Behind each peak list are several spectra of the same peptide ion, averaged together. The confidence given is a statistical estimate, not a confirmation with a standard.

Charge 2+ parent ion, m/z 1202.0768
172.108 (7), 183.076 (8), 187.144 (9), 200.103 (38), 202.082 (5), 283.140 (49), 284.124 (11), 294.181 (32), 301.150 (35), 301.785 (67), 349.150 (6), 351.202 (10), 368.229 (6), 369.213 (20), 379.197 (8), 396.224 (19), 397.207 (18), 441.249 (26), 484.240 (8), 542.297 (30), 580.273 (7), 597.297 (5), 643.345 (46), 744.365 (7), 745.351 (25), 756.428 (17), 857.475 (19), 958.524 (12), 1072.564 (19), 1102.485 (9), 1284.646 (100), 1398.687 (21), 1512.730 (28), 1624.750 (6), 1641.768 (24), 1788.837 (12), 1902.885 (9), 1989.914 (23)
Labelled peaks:
- y2 +FK, 294.181
- y3 +F, 441.249
- y4 +T, 542.297
- y5 +T, 643.345
- y6 +L, 756.428
- y7 +T, 857.475
- y8 +T, 958.524
- y9 +N, 1072.564
- y11 +PD, 1284.646
- y12 +N, 1398.687
- y13 +N, 1512.730
- y14 +E, 1641.768
- y15 +F, 1788.837
- y16 +N, 1902.885
- y17 +S, 1989.914
- b2 +QA, 200.103
- b3 +T, 301.150
- y14-NH3, 1624.750
- b2-NH3, 183.076
- b3-H2O, 283.140
- b3-NH3, 284.124
- b4-H2O, 396.224
- b4-NH3, 397.207
- b5-NH3, 484.240
- b6-H2O, 597.297
- b7-H2O, 744.365
- b7-NH3, 745.351
- a2, 172.108
- int SN, 202.082
- int SNF, 349.150
Top candidate: QATISNFENNPDNTTLTTFFK
Assignment confidence: almost certain
Modified residues: none
Elemental formula: C106H159N27O37
Matched intensity: 83%
Backbone bonds with an ion: 17 of 20
Source protein: Antitoxin HipB (hipB, P23873)
Protein positions: 39-59
Protein's organism: Escherichia coli
Order taken from the database: Q1-A2, P11-D12, F20-K21

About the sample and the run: In terms of species, the sample is from Escherichia coli. MS/MS fragmentation: HCD.